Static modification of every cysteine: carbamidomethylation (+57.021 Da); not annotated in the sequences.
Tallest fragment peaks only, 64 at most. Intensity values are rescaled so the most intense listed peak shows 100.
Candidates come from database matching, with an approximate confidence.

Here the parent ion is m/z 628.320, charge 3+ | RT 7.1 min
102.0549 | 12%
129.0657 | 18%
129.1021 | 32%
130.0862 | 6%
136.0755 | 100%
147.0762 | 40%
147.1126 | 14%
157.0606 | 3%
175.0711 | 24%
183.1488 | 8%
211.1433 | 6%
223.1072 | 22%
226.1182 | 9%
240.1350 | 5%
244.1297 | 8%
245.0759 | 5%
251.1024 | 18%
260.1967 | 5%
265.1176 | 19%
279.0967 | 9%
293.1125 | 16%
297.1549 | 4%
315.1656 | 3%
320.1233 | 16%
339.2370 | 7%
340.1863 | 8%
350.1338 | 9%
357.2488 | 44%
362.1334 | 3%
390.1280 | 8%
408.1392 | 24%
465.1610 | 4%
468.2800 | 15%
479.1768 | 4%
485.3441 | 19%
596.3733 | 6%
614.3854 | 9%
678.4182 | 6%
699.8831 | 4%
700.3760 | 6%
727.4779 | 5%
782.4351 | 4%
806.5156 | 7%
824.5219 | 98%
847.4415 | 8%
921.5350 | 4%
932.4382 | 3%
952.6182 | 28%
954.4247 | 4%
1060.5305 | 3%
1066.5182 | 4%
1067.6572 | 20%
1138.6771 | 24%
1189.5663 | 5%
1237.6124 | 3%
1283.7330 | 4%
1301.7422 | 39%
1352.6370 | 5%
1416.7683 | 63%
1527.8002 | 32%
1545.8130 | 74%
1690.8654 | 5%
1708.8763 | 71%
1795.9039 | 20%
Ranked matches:
1. SSYEDYADKPLEKPLK	99%
Mods: none | Formula: C85H131N19O29 | Matched intensity: 90% | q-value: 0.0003 | Precursor neutral mass: 1881.938 Da | Order not shown by the fragments: A7-D8, P10-L11
Peak assignments:
y1+	147.1126
y2+	260.1967
y3+	357.2488
y4+	485.3441
y5+	614.3854
y7+	824.5219
y8+	952.6182
y10+	1138.6771
y11+	1301.7422
y12+	1416.7683
y13+	1545.8130
y14+	1708.8763
y15+	1795.9039
b2+	175.0711
y1-H2O+	129.1021
y1-NH3+	130.0862
y3-H2O+	339.2370
y5-H2O+	596.3733
y7-H2O+	806.5156
y11-H2O+	1283.7330
y12-H2O++	699.8831
y12-NH3++	700.3760
y13-H2O+	1527.8002
y14-H2O+	1690.8654
b2-H2O+	157.0606
b3-H2O+	320.1233
a2+	147.0762
internal PL-CO	183.1488
internal PL	211.1433
internal SY-CO	223.1072
internal DK	244.1297
internal ED	245.0759
internal SY	251.1024
internal YE-CO	265.1176
internal DY	279.0967
internal YE	293.1125
internal ADK	315.1656
internal PLE	340.1863
internal DYA	350.1338
internal YED-H2O	390.1280
internal YED	408.1392
internal DYAD	465.1610
internal KPLE	468.2800
internal EDYA	479.1768
internal PLEKPL	678.4182
imm. E	102.0549
imm. Y	136.0755

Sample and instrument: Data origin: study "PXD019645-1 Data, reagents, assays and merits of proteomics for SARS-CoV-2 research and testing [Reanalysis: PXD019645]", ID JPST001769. Proteins were digested with trypsin. Data acquired on Orbitrap Fusion Lumos.